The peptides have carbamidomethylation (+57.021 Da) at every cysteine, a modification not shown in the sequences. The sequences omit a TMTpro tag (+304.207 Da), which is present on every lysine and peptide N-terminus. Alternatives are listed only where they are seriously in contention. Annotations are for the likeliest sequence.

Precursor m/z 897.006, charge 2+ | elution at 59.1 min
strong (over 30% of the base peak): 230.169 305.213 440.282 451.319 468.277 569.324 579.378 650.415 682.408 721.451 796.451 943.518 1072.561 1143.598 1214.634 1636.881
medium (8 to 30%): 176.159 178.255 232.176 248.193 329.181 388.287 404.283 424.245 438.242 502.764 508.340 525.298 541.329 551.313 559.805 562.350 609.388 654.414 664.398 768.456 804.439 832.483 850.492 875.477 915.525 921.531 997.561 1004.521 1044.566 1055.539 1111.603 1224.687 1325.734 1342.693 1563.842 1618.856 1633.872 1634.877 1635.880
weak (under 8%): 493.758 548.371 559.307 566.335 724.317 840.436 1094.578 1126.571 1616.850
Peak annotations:
mz,ion
305.21,whole tag
329.18,internal-TLN
440.28,a1
451.32,y1
468.28,b1
541.33,a2
551.31,b2-H2O
562.35,y2-NH3
569.32,b2
579.38,y2
650.42,y3
654.41,a3
664.40,b3-H2O
682.41,b3
721.45,y4
768.46,a4
796.45,b4
832.48,y5-H2O
850.49,y5
915.53,a5
943.52,b5
997.56,y6
1044.57,a6
1055.54,b6-NH3
1072.56,b6
1094.58,y7-NH3
1111.60,y7
1126.57,b7-NH3
1143.60,b7
1214.63,b8
1224.69,y8
1325.73,y9
1342.69,b9
Proposed peptide: YTLNFEAAQK
Est. probability: 0.99
Lower-ranked matches: -
PTMs: only the fixed ones | Chemical formula: C70[13C]14H131N15[15N]4O23 | Calculated mass: 1792.0016 Da | Explained intensity: 71% | Bonds covered: 9 of 9 | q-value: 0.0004 | From protein: Versican core protein (VCAN, P13611) | Protein positions: 161-170 | Protein's organism: Homo sapiens

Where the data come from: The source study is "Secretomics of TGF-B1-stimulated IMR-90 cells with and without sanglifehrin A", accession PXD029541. Material from Homo sapiens was analysed. Recorded for this sample: strain: IMR-90; material: lung fibroblast culture supernatant (secretome); method: TMT multiplexed, Orbitrap Fusion Lumos; extract: tryptic peptides. Digestion enzyme: trypsin.